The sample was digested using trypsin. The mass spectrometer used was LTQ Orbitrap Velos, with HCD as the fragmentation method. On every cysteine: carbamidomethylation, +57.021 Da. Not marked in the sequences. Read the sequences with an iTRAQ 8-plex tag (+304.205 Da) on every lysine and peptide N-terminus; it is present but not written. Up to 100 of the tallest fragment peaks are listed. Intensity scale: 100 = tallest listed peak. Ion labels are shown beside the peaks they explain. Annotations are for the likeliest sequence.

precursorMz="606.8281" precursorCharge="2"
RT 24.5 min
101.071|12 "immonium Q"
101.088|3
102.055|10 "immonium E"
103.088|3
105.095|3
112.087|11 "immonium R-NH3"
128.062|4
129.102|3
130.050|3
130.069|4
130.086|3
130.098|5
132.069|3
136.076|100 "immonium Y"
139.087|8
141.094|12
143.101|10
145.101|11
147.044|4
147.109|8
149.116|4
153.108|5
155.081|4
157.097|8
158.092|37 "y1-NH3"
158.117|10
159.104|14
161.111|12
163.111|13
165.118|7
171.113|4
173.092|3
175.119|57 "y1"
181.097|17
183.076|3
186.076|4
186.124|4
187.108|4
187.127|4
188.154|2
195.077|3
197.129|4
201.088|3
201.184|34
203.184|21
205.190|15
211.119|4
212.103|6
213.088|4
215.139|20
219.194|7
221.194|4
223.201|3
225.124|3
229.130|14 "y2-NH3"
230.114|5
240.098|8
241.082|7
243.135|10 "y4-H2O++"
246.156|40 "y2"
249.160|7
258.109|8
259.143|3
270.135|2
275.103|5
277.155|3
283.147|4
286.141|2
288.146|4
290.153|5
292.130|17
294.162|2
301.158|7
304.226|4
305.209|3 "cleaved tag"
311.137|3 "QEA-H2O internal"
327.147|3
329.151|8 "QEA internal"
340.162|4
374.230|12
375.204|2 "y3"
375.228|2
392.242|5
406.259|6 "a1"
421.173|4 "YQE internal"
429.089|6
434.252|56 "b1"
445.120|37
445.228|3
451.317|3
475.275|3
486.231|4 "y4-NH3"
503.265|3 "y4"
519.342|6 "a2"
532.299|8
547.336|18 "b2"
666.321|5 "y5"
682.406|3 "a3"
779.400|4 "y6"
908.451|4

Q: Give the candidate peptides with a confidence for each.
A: ELYQEAR, 0.99

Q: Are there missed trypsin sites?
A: None.

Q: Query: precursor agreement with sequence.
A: Theoretical m/z 606.8299; mass error -3.0 ppm.

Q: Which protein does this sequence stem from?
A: Metaxin-1 (Mtx1, A0A0G2JU49, Rattus norvegicus), residues 323 to 329; number of other genes with the same peptide: 1.

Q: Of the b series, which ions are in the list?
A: b1 and b2.